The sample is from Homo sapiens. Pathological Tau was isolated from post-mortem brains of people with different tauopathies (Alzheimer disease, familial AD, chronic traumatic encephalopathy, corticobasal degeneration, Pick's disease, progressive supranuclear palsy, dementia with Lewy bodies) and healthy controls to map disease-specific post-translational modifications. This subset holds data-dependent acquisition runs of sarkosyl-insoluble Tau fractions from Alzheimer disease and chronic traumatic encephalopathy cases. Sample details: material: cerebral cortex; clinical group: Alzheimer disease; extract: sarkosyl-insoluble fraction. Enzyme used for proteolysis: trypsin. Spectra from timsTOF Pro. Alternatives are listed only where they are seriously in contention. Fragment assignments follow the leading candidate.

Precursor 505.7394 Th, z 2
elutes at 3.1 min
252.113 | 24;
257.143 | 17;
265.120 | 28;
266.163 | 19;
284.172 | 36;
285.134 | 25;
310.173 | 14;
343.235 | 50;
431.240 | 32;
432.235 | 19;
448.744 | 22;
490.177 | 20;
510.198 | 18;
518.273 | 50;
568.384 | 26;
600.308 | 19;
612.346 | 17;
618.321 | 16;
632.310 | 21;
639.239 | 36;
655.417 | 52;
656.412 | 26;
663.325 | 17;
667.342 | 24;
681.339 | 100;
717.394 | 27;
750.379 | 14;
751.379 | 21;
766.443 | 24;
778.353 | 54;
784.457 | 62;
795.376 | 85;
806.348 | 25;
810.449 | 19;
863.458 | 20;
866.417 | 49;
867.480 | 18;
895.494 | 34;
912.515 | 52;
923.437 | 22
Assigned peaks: 284.172 (y2 +HK) | 431.240 (y3 +F) | 518.273 (y4 +S) | 681.339 (y5 +Y) | 795.376 (y6 +N) | 866.417 (y7 +A) | 923.437 (y8 +G) | 266.163 (y2-H2O) | 663.325 (y5-H2O) | 778.353 (y6-NH3)
Assignment: SGANYSFHK
Match probability: 0.99
Next best: none in contention
PTMs: none | Theoretical neutral mass: 1009.4617 Da | Intensity explained: 37% | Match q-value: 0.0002 | From protein: Drebrin-like protein (DBNL, Q9UJU6) | Residues: 136-144 | Measured neutral mass: 1009.464 Da | Peptide ends: one end was not made by the enzyme | Residues whose order the peaks leave open: H8-K9